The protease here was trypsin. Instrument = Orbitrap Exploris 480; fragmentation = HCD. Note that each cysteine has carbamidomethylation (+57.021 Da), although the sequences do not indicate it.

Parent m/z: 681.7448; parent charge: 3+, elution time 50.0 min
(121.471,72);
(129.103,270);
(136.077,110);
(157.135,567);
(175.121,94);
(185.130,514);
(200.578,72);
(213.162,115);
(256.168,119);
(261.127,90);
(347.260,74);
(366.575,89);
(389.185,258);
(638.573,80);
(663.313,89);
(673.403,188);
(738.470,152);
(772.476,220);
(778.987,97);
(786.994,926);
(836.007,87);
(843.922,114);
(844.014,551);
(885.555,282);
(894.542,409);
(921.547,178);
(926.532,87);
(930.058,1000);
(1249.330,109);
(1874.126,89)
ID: ALATNPALRHILVSQGLIR (prob. 99%)
Modified residues: none
Molecular formula: C91H159N29O24
Theoretical neutral mass: 2042.2113 Da
Precursor error: +0.6 ppm
Backbone bonds with an ion: 9 of 18
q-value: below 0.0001
Order taken from the database: A1-L2, A7-I11, S14-I18
Fragment matches: 157.135 a2+ | 175.121 y1+ | 185.130 b2+ | 213.162 internal LV | 256.168 b3+ | 673.403 y6+ | 738.470 y13++ | 772.476 y7+ | 786.994 y14++ | 844.014 y15++ | 885.555 y8+ | 894.542 y16++ | 921.547 y17-NH3++ | 930.058 y17++